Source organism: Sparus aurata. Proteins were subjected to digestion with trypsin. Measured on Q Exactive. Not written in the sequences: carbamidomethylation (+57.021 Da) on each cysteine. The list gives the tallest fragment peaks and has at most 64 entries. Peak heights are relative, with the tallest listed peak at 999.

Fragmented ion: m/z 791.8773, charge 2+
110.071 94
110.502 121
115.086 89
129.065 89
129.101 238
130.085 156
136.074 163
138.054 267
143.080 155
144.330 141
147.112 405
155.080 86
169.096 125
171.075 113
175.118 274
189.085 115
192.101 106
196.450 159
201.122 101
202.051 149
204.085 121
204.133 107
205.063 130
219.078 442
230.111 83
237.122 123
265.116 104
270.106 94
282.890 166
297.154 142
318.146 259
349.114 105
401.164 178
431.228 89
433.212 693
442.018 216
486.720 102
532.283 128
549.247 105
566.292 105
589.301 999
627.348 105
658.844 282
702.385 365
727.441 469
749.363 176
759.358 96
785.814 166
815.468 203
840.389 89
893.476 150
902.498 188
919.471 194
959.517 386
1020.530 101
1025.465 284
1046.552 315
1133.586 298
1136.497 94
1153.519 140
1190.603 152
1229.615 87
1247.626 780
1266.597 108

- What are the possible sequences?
  #1 TSM(ox)GGSSGSLIGVGGGSR, 0.99

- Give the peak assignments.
  171.075 is b2-18, 175.118 is y1, 189.085 is b2, 349.114 is SM(ox)GG internal, 433.212 is y5, 532.283 is y6, 589.301 is y7, 702.385 is y8, 815.468 is y9, 902.498 is y10, 959.517 is y11, 1046.552 is y12, 1133.586 is y13, 1190.603 is y14, 1229.615 is y15-18, 1247.626 is y15
Looks chimeric with: AM(ox)VLQGQCQEYLK, charge 2, m/z 792.38; its peaks: 147.112 is y1, 219.078 is b2, 318.146 is b3, 431.228 is b4, 840.389 is y6, 1025.465 is y8, 1153.519 is y9